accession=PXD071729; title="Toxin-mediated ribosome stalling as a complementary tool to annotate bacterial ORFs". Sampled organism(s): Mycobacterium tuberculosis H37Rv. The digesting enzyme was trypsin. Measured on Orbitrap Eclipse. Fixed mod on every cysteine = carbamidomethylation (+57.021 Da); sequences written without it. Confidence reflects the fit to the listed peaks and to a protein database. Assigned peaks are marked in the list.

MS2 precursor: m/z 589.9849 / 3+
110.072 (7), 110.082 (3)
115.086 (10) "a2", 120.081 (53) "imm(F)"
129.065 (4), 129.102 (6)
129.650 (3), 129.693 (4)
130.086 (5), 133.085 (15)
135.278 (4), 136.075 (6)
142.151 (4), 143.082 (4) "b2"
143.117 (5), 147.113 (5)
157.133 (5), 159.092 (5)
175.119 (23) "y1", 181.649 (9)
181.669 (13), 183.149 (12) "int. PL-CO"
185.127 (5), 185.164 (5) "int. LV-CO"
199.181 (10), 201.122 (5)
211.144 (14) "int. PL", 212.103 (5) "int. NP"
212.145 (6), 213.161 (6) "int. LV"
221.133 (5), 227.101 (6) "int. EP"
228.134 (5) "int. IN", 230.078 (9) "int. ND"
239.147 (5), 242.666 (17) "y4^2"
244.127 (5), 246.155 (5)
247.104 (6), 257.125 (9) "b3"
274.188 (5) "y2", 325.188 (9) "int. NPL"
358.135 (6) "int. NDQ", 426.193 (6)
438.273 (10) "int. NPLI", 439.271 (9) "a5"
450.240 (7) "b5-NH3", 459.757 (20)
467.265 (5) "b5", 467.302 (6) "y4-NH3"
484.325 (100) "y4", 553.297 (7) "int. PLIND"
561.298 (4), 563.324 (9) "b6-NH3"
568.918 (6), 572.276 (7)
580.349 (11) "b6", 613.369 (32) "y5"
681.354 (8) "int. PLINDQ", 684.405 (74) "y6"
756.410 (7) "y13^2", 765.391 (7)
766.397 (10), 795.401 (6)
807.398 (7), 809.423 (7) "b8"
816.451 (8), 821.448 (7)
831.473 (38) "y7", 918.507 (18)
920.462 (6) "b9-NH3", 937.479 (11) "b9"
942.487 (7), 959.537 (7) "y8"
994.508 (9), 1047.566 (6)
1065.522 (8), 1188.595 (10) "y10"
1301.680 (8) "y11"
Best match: AANPLINDQFAEPLVR
Chance of being right: 99%
Modifications: none
Molecular formula: C79H126N22O24
Mass error: +0.8 ppm
Intensity explained: 66%
Organism: Mycobacterium tuberculosis
Measured neutral mass: 1766.933 Da